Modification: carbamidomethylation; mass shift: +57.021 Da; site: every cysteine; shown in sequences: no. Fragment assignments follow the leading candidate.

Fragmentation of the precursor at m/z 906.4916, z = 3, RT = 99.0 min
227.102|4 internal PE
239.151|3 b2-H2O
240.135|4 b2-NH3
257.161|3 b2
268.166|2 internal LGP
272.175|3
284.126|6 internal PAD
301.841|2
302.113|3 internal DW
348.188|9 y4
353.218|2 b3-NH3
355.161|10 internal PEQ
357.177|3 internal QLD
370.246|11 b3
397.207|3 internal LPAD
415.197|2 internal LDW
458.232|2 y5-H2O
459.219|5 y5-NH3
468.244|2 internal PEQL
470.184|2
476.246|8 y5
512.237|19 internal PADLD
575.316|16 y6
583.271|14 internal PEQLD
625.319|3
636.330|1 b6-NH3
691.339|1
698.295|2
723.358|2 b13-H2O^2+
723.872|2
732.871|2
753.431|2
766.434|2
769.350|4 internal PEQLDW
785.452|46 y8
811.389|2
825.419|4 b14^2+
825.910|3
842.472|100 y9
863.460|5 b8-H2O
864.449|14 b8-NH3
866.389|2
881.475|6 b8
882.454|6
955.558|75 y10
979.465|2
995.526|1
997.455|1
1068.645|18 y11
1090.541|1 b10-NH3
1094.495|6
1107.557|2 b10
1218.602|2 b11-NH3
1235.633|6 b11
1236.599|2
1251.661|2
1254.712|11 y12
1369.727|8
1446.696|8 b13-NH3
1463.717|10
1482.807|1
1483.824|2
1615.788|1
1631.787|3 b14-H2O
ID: QKLPADLDPEQLDWILGPIVQSGGK (confidence 99%)
Modified residues: none | Elemental formula: C123H197N31O38 | Calculated monoisotopic mass: 2716.4436 Da | Error: +3.5 ppm | Intensity explained: 86% | Protein's organism: Sordaria macrospora | Observed mass: 2716.453 Da | Order taken from the database: Q1-K2, P4-D8, P9-E10, L12-D13, P18-I19, S22-K25

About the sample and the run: Organism of origin: Sordaria macrospora. Experimental condition: strain: R19027 (wild type); genotype: wild type; genome: PRJNA391581; material: mycelium; time: 7 days; medium: BMM liquid medium; method: trypsin digestion, pH 8. Protein digestion was performed with trypsin.